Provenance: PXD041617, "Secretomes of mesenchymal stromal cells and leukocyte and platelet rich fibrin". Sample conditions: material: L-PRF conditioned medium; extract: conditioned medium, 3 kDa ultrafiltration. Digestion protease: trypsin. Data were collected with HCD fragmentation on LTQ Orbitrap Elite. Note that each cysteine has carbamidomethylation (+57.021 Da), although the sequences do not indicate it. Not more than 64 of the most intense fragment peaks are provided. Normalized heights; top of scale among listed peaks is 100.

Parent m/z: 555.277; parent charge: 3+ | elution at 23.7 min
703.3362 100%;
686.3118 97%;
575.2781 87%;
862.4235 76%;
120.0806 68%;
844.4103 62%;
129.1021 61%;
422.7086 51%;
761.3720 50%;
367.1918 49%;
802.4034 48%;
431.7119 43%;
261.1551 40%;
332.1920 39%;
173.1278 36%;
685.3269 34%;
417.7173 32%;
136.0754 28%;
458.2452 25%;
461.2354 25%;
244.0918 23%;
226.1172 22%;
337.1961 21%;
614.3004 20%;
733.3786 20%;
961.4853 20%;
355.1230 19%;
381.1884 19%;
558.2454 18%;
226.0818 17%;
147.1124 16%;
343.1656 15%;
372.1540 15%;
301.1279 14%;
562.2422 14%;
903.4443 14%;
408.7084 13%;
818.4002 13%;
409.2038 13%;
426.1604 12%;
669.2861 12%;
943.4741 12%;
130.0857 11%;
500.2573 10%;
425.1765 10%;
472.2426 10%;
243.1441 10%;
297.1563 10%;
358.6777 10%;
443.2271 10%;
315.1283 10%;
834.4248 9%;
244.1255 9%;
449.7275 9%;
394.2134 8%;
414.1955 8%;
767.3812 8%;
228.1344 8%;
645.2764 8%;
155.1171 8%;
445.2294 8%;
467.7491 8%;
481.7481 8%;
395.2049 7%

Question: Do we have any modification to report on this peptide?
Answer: Modifications to report: none.

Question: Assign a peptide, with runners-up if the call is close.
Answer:
#1 KAHYGGFTVQNEANK - confident

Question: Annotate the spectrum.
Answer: 703.3362: y(6), 686.3118: y(6)-NH3, 575.2781: y(5), 862.4235: b(8), 120.0806: imm. F, 844.4103: b(8)-H2O, 129.1021: y(1)-H2O, 422.7086: b(8)-H2O^2+, 761.3720: b(7), 802.4034: y(7), 431.7119: b(8)^2+, 261.1551: y(2), 332.1920: y(3), 685.3269: y(6)-H2O, 136.0754: imm. Y, 461.2354: y(4), 244.0918: int NE, 337.1961: b(3), 614.3004: b(6), 733.3786: a(7), 961.4853: b(9), 381.1884: b(7)^2+, 558.2454: y(5)-NH3, 226.0818: int NE-H2O, 147.1124: y(1), 343.1656: y(6)-H2O^2+, 301.1279: int HY, 903.4443: y(8), 943.4741: b(9)-H2O, 130.0857: y(1)-NH3, 500.2573: b(4), 472.2426: b(9)-H2O^2+, 243.1441: y(2)-H2O, 443.2271: y(4)-H2O, 315.1283: int NEA, 834.4248: a(8), 244.1255: y(2)-NH3, 228.1344: int VQ